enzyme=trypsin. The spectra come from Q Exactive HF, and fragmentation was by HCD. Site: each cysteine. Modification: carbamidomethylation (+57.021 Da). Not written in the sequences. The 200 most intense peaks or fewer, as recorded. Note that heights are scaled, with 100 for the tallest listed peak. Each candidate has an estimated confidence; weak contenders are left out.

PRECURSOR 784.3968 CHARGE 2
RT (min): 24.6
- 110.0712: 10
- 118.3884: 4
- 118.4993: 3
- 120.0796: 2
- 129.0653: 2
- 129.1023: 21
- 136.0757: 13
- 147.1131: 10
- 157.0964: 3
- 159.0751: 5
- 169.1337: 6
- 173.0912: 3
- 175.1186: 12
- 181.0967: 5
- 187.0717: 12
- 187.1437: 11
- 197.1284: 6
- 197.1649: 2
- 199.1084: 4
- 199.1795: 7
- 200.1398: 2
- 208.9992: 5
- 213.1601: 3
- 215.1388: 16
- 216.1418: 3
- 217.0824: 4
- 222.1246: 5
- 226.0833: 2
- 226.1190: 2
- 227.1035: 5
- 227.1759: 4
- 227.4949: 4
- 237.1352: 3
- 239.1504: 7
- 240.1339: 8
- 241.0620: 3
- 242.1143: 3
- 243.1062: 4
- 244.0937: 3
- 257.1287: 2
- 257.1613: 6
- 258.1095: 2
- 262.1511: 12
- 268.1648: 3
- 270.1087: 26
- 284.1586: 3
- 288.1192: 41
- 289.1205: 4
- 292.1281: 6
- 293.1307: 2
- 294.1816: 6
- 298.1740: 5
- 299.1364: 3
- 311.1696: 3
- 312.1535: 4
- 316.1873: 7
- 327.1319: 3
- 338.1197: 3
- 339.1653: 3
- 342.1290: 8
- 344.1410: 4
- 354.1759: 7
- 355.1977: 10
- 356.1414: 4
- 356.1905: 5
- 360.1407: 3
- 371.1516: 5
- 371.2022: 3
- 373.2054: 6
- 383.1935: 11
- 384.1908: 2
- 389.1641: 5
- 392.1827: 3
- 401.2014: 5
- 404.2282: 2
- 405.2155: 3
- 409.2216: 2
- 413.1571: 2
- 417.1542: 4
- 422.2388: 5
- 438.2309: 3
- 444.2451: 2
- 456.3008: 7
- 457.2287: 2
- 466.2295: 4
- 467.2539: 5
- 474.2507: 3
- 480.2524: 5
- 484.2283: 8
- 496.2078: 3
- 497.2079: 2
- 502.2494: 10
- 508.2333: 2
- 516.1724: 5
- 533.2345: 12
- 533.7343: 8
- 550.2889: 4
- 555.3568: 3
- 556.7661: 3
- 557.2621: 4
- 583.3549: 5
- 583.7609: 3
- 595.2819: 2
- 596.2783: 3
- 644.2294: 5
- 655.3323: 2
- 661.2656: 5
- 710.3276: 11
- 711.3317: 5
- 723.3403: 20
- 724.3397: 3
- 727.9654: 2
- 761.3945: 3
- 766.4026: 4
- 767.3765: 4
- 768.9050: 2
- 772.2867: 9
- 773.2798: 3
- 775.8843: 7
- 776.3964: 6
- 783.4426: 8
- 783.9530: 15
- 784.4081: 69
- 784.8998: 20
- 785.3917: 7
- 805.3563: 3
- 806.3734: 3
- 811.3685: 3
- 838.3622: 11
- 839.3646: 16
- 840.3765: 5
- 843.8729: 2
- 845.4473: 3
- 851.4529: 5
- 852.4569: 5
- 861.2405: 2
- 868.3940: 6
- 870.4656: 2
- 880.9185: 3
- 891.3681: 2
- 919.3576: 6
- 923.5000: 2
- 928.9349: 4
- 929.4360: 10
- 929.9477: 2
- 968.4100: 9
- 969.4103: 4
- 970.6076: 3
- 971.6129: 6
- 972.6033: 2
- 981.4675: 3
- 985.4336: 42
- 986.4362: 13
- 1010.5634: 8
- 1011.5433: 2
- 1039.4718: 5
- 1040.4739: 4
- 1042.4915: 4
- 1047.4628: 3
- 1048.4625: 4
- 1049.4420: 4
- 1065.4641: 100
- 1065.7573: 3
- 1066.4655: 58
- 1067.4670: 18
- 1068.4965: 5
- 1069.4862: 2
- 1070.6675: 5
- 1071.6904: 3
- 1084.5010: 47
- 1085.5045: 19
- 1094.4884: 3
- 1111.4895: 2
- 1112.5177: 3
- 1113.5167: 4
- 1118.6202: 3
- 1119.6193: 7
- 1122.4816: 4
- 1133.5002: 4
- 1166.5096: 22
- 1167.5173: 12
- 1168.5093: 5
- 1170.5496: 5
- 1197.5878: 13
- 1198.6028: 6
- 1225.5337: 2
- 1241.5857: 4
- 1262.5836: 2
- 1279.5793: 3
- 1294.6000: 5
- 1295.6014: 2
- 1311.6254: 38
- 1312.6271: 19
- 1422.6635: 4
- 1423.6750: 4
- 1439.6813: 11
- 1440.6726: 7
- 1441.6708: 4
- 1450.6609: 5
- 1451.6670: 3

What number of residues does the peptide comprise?
Its length is 13 residues.

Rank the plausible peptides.
KQNIVFDNEAYAR (0.99)

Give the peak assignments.
ion	m/z
imm F	120.0796
imm Y	136.0757
y(1)	175.1186
b(2)-18	239.1504
b(2)-17	240.1339
b(2)	257.1613
b(3)-17	354.1759
internal QNI	356.1905
b(3)	371.2022
y(3)	409.2216
b(4)-17	467.2539
y(4)	480.2524
a(5)	555.3568
b(5)	583.3549
y(6)	723.3403
y(6) 13C	724.3397
precursor-17(2+)	775.8843
y(7)	838.3622
b(7)	845.4473
y(8)-17	968.4100
y(8)-17 13C	969.4103
y(8)	985.4336
y(8) 13C	986.4362
y(9)	1084.5010
y(9) 13C	1085.5045
y(10)	1197.5878
y(11)-17	1294.6000
y(11)-17 13C	1295.6014
y(11)	1311.6254
y(11) 13C	1312.6271
y(12)-17	1422.6635
y(12)-17 13C	1423.6750
y(12)	1439.6813
y(12) 13C	1440.6726
y(12) 13C2	1441.6708
Probably co-isolated: ADTLTPEECQQFK/2 at m/z 783.86, with y(1) 147.1131, b(2) 187.0717, b(3) 288.1192, y(2) 294.1816, b(4) 401.2014, y(3) 422.2388, b(5) 502.2494, y(5) 710.3276, y(6) 839.3646, y(8) 1065.4641, y(9) 1166.5096